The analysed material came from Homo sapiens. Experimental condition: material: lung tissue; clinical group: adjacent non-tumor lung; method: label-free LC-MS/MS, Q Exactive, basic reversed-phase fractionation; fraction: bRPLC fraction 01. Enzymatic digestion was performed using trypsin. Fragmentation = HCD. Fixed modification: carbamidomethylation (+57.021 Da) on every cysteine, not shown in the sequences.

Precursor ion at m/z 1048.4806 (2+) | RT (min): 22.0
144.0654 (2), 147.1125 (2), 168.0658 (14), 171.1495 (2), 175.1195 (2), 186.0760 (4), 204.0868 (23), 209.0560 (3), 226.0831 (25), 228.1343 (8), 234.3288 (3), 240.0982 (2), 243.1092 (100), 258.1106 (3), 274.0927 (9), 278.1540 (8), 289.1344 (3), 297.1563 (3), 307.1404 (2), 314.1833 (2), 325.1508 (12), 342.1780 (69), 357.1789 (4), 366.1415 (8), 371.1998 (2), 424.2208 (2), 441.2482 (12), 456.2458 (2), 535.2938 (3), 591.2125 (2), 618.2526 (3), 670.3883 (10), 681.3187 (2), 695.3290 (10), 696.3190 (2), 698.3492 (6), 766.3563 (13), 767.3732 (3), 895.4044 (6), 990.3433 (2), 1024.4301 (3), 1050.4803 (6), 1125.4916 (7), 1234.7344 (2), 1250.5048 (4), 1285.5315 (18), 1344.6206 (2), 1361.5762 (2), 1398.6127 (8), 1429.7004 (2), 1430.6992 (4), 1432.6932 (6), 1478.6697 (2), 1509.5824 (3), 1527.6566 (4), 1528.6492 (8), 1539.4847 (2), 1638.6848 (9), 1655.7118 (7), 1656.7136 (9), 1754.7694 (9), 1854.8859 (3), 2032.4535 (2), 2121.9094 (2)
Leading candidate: NQVVQEICTEEACKEMK 99%
Mods: only the fixed ones
Formula: C84H142N24O32S3
Mass error: +3.9 ppm
Intensity explained: 71%
Bond coverage: 14 of 16
Protein match: Collagen alpha-6(VI) chain (COL6A6, A6NMZ7)
Protein's organism: Homo sapiens
Measured neutral mass: 2094.947 Da
Assigned peaks: 147.1125: y1, 278.1540: y2, 535.2938: y4, 695.3290: y5, 766.3563: y6, 895.4044: y7, 1024.4301: y8, 1125.4916: y9, 1285.5315: y10, 1398.6127: y11, 1527.6566: y12, 1655.7118: y13, 1754.7694: y14, 243.1092: b2, 342.1780: b3, 441.2482: b4, 698.3492: b6, 1638.6848: y13-17, 226.0831: b2-17, 325.1508: b3-17, 424.2208: b4-17, 681.3187: b6-17, 314.1833: a3, 228.1343: internal-QV, 240.0982: internal-QE-18, 258.1106: internal-QE, 289.1344: internal-CK, 357.1789: internal-VQE, 456.2458: internal-VVQE, 1656.7136: y13 isotope